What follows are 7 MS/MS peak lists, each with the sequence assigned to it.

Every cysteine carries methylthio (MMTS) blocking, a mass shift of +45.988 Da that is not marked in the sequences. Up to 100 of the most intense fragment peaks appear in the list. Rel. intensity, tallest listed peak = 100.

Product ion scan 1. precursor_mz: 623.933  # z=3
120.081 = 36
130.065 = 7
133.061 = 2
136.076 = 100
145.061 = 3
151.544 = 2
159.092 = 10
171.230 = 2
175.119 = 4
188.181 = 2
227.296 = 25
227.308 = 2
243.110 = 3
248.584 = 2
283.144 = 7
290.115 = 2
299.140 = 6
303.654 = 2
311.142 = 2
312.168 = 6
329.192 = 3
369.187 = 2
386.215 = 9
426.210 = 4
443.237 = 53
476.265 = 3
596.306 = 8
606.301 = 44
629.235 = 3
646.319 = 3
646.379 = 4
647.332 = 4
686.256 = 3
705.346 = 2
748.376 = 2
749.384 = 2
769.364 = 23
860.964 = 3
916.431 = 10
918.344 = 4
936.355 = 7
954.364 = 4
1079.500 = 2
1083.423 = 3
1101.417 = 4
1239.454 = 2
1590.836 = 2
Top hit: SGN[+0.9840]GGSWGSYFYYGGPGR
ID confidence: 0.90
Theoretical neutral mass: 1868.7754 Da
Bonds covered: 9 of 17
What each peak is: 120.081: immonium F; 136.076: immonium Y; 145.061: b2; 159.092: immonium W; 175.119: y1; 283.144: internal-YF-CO; 303.654: y6^2; 311.142: internal-YF; 312.168: y3-NH3; 329.192: y3; 369.187: y4-NH3; 386.215: y4; 426.210: y5-NH3; 443.237: y5; 606.301: y6; 629.235: b7-H2O; 686.256: b8-H2O; 769.364: y7; 916.431: y8; 936.355: b10-H2O; 954.364: b10; 1079.500: y9; 1083.423: b11-H2O

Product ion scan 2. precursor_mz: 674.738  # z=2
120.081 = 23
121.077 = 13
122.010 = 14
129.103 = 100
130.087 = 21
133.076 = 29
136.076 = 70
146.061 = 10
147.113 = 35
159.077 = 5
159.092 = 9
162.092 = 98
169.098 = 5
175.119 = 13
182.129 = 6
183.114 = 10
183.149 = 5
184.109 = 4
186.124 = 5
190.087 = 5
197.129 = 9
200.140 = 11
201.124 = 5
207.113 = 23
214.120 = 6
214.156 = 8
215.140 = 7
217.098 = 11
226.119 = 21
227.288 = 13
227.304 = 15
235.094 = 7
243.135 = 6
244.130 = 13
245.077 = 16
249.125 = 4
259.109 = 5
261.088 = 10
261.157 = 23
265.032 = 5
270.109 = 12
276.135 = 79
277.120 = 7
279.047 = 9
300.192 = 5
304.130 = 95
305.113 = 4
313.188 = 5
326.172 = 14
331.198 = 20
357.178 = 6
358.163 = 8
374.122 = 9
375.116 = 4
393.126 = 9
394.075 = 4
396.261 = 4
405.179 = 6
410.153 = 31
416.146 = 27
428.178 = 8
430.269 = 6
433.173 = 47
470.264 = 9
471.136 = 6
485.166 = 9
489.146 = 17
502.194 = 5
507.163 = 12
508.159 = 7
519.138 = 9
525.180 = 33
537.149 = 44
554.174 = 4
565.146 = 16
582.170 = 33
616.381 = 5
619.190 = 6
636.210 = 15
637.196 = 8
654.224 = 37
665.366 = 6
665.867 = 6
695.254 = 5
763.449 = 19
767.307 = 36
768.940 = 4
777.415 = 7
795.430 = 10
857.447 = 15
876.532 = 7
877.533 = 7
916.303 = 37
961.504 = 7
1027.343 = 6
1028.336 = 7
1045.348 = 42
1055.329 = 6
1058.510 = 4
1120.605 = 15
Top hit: [+26.0157]-YNECIEDCNK
ID confidence: 0.90
Theoretical neutral mass: 1347.4604 Da
Bonds covered: 9 of 9
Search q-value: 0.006
What each peak is: 129.103: y1-H2O; 130.087: y1-NH3; 136.076: immonium Y; 147.113: y1; 162.092: a1; 190.087: b1; 215.140: internal-IE-CO; 243.135: internal-IE; 244.130: y2-NH3; 245.077: internal-ED; 261.157: y2; 265.032: internal-DC; 276.135: a2; 279.047: internal-EC; 304.130: b2; 358.163: internal-IED; 393.126: y3-NH3; 394.075: internal-EDC; 405.179: a3; 410.153: y3; 416.146: b3-NH3; 433.173: b3; 507.163: internal-CIED; 508.159: y4-NH3; 525.180: y4; 554.174: a4; 565.146: b4-NH3; 582.170: b4; 636.210: y5-H2O; 637.196: y5-NH3; 654.224: y5; 695.254: b5; 767.307: y6; 916.303: y7; 1027.343: y8-H2O; 1045.348: y8

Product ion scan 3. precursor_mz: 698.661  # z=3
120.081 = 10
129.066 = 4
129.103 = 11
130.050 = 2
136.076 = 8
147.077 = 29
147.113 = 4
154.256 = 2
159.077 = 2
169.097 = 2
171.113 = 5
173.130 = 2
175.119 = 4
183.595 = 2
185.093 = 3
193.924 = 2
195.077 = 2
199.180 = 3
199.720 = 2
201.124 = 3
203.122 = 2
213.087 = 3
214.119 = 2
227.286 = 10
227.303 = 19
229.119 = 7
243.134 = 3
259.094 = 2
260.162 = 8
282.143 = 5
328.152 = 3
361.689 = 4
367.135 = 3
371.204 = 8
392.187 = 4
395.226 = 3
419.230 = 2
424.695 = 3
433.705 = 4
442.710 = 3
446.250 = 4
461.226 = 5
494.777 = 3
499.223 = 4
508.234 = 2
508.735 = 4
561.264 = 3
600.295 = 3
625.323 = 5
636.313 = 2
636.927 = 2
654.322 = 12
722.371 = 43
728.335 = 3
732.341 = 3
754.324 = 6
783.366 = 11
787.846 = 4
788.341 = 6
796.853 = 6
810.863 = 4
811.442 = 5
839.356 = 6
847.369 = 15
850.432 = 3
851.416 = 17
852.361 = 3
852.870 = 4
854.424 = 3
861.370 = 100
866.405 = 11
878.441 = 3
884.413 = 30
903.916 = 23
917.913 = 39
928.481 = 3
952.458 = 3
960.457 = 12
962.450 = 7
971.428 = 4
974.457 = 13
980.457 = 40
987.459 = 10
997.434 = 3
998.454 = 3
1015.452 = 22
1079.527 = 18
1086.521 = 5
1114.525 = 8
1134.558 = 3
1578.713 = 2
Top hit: VDRPADETMVEEPTEIIGA + a sodium ion in place of a proton (+21.982 Da) (site open)
ID confidence: 0.90
What each peak is: 129.066: y2-H2O; 147.077: y2; 169.097: internal-PA; 171.113: internal-IG; 201.124: internal-VE-CO; 229.119: internal-VE; 259.094: internal-EE; 260.162: y3; 328.152: internal-EPT; 371.204: b3; 392.187: b7^2; 433.705: b8-H2O^2; 442.710: b8^2; 499.223: b9-H2O^2; 508.234: b9^2; 625.323: y6; 636.313: b6-H2O; 654.322: b6; 722.371: y7; 783.366: b7; 851.416: y8; 852.361: b15-H2O^2; 852.870: b15-H2O^2 isotope; 861.370: b15^2; 866.405: b8-H2O; 884.413: b8; 917.913: b16^2; 962.450: y9-H2O; 974.457: b17^2; 980.457: y9; 987.459: a9; 1015.452: b9; 1079.527: y10; 1086.521: a10; 1114.525: b10

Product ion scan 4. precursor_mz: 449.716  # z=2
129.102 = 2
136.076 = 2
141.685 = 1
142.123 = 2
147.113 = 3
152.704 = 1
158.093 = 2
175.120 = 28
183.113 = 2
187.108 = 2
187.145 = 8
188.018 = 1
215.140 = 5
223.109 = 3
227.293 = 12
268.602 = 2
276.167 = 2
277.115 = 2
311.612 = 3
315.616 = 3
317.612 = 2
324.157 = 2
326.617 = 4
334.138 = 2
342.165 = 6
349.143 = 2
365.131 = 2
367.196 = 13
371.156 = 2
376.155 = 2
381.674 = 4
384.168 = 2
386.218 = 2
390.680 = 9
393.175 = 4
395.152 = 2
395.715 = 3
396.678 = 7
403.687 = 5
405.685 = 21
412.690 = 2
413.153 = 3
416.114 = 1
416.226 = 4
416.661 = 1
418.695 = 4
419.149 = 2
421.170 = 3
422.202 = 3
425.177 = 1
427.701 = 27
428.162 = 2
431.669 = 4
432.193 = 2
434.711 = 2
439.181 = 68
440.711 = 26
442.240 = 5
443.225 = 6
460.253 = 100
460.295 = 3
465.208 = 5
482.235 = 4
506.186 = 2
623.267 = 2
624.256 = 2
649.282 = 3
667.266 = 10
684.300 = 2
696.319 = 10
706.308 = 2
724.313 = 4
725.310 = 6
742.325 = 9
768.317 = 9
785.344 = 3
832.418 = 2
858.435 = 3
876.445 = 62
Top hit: LTSDPSTR with a sodium ion in place of a proton (+21.982 Da) (unlocalised)
ID confidence: 0.90
What each peak is: 158.093: y1-NH3; 175.120: y1; 187.145: a2; 215.140: b2; 276.167: y2; 334.138: y6-NH3^2; 384.168: y7-H2O^2; 393.175: y7^2; 421.170: b4-H2O; 439.181: b4; 440.711: prec-H2O^2; 442.240: y4-H2O; 443.225: y4-NH3; 460.253: y4; 623.267: b6; 667.266: y6-NH3; 684.300: y6; 696.319: a7; 706.308: b7-H2O; 724.313: b7; 768.317: y7-NH3; 785.344: y7

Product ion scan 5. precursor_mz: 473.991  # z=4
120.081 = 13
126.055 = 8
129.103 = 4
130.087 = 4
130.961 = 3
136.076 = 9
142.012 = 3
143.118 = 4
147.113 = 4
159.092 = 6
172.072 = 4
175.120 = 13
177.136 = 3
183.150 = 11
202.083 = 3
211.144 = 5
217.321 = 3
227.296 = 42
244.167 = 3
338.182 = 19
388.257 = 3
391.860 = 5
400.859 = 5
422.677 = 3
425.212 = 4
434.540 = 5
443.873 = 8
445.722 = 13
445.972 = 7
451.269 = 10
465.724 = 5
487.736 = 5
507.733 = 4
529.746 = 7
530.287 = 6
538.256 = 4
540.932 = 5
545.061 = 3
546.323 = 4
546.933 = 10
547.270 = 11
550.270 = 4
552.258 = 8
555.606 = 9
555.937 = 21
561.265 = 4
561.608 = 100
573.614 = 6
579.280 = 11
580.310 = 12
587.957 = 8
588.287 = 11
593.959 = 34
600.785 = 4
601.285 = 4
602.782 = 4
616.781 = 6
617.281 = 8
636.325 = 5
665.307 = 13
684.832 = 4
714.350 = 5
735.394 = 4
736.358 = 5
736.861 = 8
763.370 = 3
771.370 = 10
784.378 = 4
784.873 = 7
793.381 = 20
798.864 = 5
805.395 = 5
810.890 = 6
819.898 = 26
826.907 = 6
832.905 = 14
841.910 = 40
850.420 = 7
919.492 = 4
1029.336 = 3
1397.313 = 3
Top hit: IPPNSNLVTIPEEIYR + a calcium ion in place of two protons (+37.947 Da) (site open)
ID confidence: 0.90
What each peak is: 136.076: immonium Y; 175.120: y1; 183.150: a2; 211.144: b2; 338.182: y2; 422.677: y6^2; 445.722: y15^4; 445.972: y15^4 isotope; 451.269: y3; 529.746: y8^2; 579.280: y9^2; 580.310: y4; 736.358: y12^2; 736.861: y12^2 isotope; 784.378: y13-H2O^2; 784.873: y13-NH3^2; 793.381: y13^2; 832.905: y14-H2O^2; 841.910: y14^2; 919.492: b9-NH3

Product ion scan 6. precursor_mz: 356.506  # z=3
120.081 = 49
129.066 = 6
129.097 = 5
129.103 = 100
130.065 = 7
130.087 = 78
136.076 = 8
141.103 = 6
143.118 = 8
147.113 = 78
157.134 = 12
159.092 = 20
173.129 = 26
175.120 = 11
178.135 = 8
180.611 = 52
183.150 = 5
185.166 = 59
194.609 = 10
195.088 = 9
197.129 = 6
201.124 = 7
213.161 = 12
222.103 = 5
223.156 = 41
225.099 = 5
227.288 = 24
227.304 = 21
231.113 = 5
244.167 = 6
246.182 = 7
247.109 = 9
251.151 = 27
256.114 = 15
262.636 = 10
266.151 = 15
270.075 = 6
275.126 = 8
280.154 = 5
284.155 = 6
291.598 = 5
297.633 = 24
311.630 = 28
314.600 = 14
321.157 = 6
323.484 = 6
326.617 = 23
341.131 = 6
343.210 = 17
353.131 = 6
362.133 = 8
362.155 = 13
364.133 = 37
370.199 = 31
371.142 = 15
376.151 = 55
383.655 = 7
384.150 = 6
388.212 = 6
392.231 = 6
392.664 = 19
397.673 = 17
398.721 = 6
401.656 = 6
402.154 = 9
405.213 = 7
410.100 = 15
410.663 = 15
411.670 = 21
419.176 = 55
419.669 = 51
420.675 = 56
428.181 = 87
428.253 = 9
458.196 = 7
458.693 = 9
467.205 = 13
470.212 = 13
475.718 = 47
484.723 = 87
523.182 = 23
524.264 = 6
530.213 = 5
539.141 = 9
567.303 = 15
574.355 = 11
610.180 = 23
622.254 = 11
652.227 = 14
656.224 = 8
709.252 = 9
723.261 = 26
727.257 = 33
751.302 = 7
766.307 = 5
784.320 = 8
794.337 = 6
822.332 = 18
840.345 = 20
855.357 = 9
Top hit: VLAGGGEEAVK + a calcium ion in place of two protons (+37.947 Da) (site open)
ID confidence: 0.90
What each peak is: 129.103: y1-H2O; 130.087: y1-NH3; 147.113: y1; 185.166: a2; 213.161: b2; 246.182: y2; 323.484: y10^3; 383.655: y8-H2O^2; 384.150: y8-NH3^2; 392.664: y8^2; 419.176: y9-H2O^2; 419.669: y9-NH3^2; 428.181: y9^2; 428.253: y4-H2O; 475.718: y10-H2O^2; 484.723: y10^2; 622.254: b7; 751.302: b8; 766.307: y8-H2O; 784.320: y8; 794.337: a9; 822.332: b9; 855.357: y9

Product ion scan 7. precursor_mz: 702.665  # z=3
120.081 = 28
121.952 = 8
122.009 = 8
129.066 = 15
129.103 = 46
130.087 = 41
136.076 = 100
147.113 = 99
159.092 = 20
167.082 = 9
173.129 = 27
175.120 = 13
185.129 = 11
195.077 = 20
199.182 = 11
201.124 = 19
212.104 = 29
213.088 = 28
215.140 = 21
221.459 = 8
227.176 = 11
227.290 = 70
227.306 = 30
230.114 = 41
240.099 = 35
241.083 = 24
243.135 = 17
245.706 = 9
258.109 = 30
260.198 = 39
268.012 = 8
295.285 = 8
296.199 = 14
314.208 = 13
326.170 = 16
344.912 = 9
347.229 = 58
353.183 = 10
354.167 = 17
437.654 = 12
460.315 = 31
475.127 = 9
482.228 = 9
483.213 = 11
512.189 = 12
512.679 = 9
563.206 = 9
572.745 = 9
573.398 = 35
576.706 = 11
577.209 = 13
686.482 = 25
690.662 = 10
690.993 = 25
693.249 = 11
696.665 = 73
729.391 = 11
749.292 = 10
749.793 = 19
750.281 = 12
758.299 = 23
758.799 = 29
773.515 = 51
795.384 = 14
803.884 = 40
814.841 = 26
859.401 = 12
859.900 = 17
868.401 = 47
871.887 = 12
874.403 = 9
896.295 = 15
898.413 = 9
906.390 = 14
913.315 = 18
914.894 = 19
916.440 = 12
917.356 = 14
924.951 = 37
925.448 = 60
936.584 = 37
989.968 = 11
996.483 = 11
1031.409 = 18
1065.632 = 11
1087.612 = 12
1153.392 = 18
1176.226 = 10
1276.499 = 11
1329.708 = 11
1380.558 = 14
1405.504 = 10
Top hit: QEIECQNQEYSLLLSIK + a sodium ion in place of a proton (+21.982 Da) (site open)
ID confidence: 0.90
What each peak is: 129.103: y1-H2O; 130.087: y1-NH3; 136.076: immonium Y; 147.113: y1; 173.129: internal-SL-CO; 199.182: internal-LL-CO; 201.124: internal-SL; 215.140: internal-EI-CO; 227.176: internal-LL; 230.114: a2; 240.099: b2-H2O; 241.083: b2-NH3; 243.135: internal-EI; 258.109: b2; 260.198: y2; 296.199: internal-SLL-H2O; 314.208: internal-SLL; 347.229: y3; 353.183: b3-H2O; 354.167: b3-NH3; 460.315: y4; 482.228: b4-H2O; 483.213: b4-NH3; 573.398: y5; 686.482: y6; 696.665: prec-H2O^3; 729.391: y12^2; 773.515: y7; 803.884: y13^2; 859.401: y14-H2O^2; 859.900: y14-NH3^2; 868.401: y14^2; 916.440: y15-NH3^2; 924.951: y15^2; 925.448: y15^2 isotope; 936.584: y8; 1087.612: y9; 1153.392: b9-NH3; 1329.708: y11

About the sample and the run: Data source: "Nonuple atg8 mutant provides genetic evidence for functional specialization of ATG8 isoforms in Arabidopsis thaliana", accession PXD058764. The sample analysed here came from Arabidopsis thaliana. Experimental condition: strain: Col-0; material: seedlings, 7-day-old; extract: streptavidin pull-down of biotinylated proteins, on-bead trypsin digest. Protease: trypsin. Acquired on Orbitrap Exploris 480 with HCD.